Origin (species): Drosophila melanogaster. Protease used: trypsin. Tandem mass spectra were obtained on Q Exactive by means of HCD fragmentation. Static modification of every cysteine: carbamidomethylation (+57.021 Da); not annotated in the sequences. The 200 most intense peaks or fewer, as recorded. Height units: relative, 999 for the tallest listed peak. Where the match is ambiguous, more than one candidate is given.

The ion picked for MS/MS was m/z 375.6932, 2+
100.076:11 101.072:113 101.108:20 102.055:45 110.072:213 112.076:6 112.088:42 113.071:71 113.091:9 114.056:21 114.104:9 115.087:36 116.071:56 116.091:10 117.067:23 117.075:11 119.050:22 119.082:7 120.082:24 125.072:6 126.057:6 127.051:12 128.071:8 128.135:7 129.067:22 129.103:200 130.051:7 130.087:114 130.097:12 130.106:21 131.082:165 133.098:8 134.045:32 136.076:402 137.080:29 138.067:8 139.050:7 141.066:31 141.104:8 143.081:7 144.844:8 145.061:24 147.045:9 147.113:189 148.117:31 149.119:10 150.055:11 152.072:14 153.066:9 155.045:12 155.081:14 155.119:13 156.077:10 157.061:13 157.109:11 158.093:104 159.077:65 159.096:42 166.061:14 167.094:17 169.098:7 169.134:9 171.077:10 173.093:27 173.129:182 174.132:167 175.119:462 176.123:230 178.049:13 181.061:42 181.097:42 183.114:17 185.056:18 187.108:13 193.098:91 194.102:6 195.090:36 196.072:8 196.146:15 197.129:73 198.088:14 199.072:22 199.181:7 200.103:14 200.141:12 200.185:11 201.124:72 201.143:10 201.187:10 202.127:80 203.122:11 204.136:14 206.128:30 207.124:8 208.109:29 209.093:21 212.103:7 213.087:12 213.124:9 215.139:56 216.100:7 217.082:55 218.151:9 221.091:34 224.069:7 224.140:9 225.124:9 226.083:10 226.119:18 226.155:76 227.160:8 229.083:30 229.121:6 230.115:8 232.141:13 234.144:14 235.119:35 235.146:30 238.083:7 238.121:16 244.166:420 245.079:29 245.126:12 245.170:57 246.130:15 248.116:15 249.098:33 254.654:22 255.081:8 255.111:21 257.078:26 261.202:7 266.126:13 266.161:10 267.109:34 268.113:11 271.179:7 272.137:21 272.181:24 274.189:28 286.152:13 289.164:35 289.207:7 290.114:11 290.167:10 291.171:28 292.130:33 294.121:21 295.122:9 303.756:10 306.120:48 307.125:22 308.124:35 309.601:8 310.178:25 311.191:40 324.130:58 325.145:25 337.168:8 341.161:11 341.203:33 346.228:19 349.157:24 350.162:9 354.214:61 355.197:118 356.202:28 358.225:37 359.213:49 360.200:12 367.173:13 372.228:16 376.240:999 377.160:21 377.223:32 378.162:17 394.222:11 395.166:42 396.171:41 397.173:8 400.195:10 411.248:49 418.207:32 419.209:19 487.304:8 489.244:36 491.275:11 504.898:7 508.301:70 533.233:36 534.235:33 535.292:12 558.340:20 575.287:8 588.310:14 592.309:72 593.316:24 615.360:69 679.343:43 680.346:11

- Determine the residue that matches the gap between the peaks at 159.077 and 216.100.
  Difference 57.023, in line with glycine (G) (residue mass 57.021).

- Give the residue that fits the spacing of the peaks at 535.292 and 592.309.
  gap=57.017; residue=glycine (G); residue mass=57.021

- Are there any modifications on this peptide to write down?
  No modifications to list.

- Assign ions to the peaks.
  147.113 y1+ +K; 244.166 y2+ +P; 372.228 y3+ +Q; 535.292 y4+ +Y; 592.309 y5+ +G; 679.343 y6+ +S; 159.077 b2+ +AS; 216.100 b3+ +G; 129.103 y1-H2O+; 130.087 y1-NH3+; 226.155 y2-H2O+; 354.214 y3-H2O+; 355.197 y3-NH3+; 575.287 y5-NH3+; 141.066 b2-H2O+; 198.088 b3-H2O+; 131.082 a2+; 290.114 int(SGY-H2O); 308.124 int(SGY); 101.072 imm. Q; 101.108 imm. K; 136.076 imm. Y; 137.080 imm. Y M+1; 148.117 y1+ M+1; 227.160 y2-H2O+ M+1; 245.170 y2+ M+1; 356.202 y3-NH3+ M+1; 593.316 y5+ M+1; 680.346 y6+ M+1

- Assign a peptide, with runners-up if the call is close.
  ASGYQPK (confidence 98%)
Further peaks fit a co-eluting peptide: EHGAPVDENR [z=3] - 175.119 y1+; 267.109 b2+; 289.164 y2+; 324.130 b3+; 395.166 b4+; 418.207 y3+; 533.233 y4+